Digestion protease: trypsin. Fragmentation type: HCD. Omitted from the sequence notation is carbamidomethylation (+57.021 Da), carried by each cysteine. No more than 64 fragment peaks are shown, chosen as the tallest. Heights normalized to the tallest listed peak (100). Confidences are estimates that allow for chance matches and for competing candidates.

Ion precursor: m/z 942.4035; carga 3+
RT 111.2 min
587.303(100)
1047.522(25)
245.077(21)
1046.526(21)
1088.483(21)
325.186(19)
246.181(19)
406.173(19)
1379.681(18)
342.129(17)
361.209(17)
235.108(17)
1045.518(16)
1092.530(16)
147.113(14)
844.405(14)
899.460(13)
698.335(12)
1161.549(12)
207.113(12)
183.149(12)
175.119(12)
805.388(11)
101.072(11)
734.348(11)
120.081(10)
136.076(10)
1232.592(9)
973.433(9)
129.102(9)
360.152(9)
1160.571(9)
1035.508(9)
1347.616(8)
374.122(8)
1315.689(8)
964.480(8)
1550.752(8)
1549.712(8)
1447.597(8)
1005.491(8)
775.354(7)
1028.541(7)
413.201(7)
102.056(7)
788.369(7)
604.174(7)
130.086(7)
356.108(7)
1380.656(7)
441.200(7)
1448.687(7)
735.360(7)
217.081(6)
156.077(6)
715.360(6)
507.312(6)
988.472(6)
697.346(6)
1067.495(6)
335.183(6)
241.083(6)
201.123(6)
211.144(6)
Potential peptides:
  FDPINFATVDEEDDEDEEQPEDVK [0.99]
Mods: none
Bond coverage: 12 of 23
Residues the ladder does not order: F1-P3, I4-F6, T8-V9, D10-E15, P20-E21
Assignments: imm Q (101.072), imm E (102.056), imm F (120.081), y1-H2O (129.102), y1-NH3 (130.086), y1 (147.113), int(PI-CO) (183.149), int(TV) (201.123), int(PI) (211.144), int(DE-CO) (217.081), a2 (235.108), int(DE) (245.077), y2 (246.181), int(PIN) (325.186), int(PED) (342.129), b3 (360.152), y3 (361.209), int(PEDV) (441.200), y5 (587.303), y6-H2O (697.346), y6-NH3 (698.335), y6 (715.360), b6 (734.348), b7-NH3 (788.369), b7 (805.388), y7 (844.405), y8 (973.433), b9-NH3 (988.472), b9 (1005.491), y9 (1088.483)